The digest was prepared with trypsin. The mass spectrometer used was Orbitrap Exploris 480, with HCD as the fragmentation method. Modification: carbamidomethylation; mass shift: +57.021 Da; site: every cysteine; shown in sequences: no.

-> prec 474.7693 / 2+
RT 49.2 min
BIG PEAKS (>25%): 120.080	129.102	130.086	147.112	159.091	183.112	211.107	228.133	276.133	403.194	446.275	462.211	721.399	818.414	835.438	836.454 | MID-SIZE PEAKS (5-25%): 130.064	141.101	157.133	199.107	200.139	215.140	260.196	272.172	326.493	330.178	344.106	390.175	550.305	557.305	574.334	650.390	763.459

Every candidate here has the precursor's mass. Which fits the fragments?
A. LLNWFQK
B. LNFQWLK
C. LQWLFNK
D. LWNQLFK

Candidate B, LNFQWLK. b and y ion matches: 2 for A, 7 for B, 2 for C and 2 for D.

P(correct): 99%
Fragment annotation: 835.438 y6, 721.399 y5, 147.112 y1, 228.133 b2, 446.275 y3, 120.080 immonium F, 818.414 y6-NH3, 276.133 int(FQ), 159.091 immonium W, 130.086 y1-NH3, 211.107 b2-NH3, 129.102 y1-H2O, 462.211 int(FQW), 260.196 y2, 390.175 int(NFQ), 574.334 y4, 557.305 y4-NH3, 200.139 a2